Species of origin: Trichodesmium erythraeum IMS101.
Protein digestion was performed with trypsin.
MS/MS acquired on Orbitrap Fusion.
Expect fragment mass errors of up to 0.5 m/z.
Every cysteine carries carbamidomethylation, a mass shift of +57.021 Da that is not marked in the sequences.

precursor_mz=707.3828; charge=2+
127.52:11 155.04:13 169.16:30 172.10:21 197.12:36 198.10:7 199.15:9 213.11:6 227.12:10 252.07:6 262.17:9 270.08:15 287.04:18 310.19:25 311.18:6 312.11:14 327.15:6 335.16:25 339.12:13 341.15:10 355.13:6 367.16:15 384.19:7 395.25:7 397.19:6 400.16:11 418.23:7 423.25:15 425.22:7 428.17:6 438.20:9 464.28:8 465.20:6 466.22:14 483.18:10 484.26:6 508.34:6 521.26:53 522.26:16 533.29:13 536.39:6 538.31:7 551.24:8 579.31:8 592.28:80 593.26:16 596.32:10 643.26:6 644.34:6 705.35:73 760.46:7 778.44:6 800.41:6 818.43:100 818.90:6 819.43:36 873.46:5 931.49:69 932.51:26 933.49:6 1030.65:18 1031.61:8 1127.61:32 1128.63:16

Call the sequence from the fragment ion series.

Precursor at m/z 707.3828 and 2+, hence neutral mass 1412.751 Da.

y series, C-terminal residue first, counted from water plus a proton (19.018):
y(n) 335.16: +316.14 = tentatively C(+57.02) + R, order unknown
y(n) 464.28: +129.12 = E
y(n) 521.26: +56.98 = G
y(n) 592.28: +71.02 = A
y(n) 705.35: +113.07 = L/I
y(n) 818.43: +113.08 = L/I
y(n) 931.49: +113.06 = L/I
y(n) 1030.65: +99.16 = V
y(n) 1127.61: +96.96 = P
From the last y ion to the intact peptide (MH+): 286.15 = a stretch of undetermined residues

b ions read from the N-terminal end; the starting point is a proton (1.007):
b2 172.10: +171.09 = tentatively G + N, order unknown
b3 287.04: +114.94 = D
b4 384.19: +97.15 = P
b5 483.18: +98.99 = V
b6 596.32: +113.14 = L/I

From these steps alone: [171.09 Da]DPVLLLAGE[316.14 Da]. I and L are not distinguished.

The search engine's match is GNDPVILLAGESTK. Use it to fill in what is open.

171.09 = GN (calculated 171.064)
316.14 = STK (calculated 316.175)
Calculated mass 1412.751 Da; observed 1412.751 Da.

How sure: high
Peak assignments: y3 at 335.16, y4 at 464.28, y5 at 521.26, y6 at 592.28, y7 at 705.35, y8 at 818.43, y9 at 931.49, y10 at 1030.65, y11 at 1127.61, b2 at 172.10, b3 at 287.04, b4 at 384.19, b5 at 483.18, b6 at 596.32, y8-H2O at 800.41, b2-NH3 at 155.04, b3-NH3 at 270.08, b4-NH3 at 367.16, b6-NH3 at 579.31, b5-NH3 or y9(2+) at 466.22, y5 13C at 522.26, y6 13C at 593.26, y10 13C at 1031.61, y11 13C at 1128.63